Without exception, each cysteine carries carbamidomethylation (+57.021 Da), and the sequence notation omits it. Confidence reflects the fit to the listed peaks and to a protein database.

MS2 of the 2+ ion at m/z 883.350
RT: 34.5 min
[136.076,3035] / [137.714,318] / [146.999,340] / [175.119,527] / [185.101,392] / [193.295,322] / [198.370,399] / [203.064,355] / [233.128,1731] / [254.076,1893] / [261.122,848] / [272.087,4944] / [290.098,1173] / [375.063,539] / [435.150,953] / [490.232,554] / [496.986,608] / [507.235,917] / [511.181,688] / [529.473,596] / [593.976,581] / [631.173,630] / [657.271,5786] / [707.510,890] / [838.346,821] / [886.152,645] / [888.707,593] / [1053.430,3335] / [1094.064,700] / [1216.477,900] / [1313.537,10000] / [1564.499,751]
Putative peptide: DSSYPYSQSDQ[Deamidated]SMNR 90%; DSSYPYSQ[Deamidated]SDQSMNR 5%
PTMs: deamidation on Q11; Chemical formula: C71H104N20O31S; Protein's organism: Homo sapiens; Precursor neutral mass: 1764.685 Da; Order not fixed by the main ion series: D1-S2, S7-Q8, S9-Q11, S12-N14
Identified fragments for the leading candidate: y(1) 175.119; y(4) 507.235; y(7) 838.346; y(9) 1053.430; y(10) 1216.477; y(11) 1313.537; y(11)^2 657.271; b(2) 203.064; b(3) 290.098; b(3)-H2O 272.087; b(4)-H2O 435.150; internal YP-CO 233.128; internal YP 261.122; imm Y 136.076

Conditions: The origin of the sample is Homo sapiens. Cleavage enzyme: trypsin. Fragmentation method: HCD.